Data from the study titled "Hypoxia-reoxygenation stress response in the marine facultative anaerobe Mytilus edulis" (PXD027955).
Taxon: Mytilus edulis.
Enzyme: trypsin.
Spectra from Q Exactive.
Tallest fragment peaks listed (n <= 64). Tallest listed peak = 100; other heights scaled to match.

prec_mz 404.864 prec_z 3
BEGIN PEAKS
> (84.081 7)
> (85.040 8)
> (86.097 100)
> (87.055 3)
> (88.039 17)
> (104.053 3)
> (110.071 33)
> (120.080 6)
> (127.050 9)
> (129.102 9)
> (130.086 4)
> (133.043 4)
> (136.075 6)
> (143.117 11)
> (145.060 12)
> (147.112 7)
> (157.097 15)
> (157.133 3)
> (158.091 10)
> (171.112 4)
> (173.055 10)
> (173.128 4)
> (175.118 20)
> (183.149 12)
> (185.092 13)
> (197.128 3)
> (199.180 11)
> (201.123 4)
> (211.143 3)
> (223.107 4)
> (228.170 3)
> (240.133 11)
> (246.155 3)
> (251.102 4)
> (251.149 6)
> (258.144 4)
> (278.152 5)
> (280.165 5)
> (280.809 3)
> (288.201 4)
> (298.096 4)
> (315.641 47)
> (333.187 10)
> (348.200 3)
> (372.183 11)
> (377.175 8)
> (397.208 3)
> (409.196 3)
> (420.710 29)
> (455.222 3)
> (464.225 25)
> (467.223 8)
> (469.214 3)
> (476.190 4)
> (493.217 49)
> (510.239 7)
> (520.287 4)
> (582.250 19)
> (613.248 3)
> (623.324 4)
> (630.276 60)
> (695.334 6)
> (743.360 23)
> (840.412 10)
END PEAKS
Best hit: DGLSPLHC[+57.0215]SAR
ID confidence: confident, 99%
Not ruled out: n/a
Modified residues: carbamidomethylation on C8
Chemical formula: C49H81N17O17S
Calculated monoisotopic mass: 1211.5717 Da
Backbone bonds with an ion: 9 of 10
Species: Mytilus edulis
Measured neutral mass: 1211.570 Da
Peak identities:
  86.097 imm L/I
  88.039 a1
  110.071 imm H
  133.043 imm C(cam)
  143.117 internal-GL-CO
  145.060 a2
  157.097 internal-SP-CO
  158.091 y1-NH3
  171.112 internal-GL
  173.055 b2
  173.128 internal-LS-CO
  175.118 y1
  183.149 internal-PL-CO
  185.092 internal-SP
  201.123 internal-LS
  211.143 internal-PL
  246.155 y2
  251.149 internal-LH
  258.144 a3
  298.096 internal-HC[+57.0215]
  315.641 y5²⁺
  333.187 y3
  348.200 internal-PLH
  372.183 y6²⁺
  420.710 y7²⁺
  455.222 y8-H2O²⁺
  464.225 y8²⁺
  476.190 y4-NH3
  493.217 y4
  613.248 y5-NH3
  630.276 y5
  743.360 y6
  840.412 y7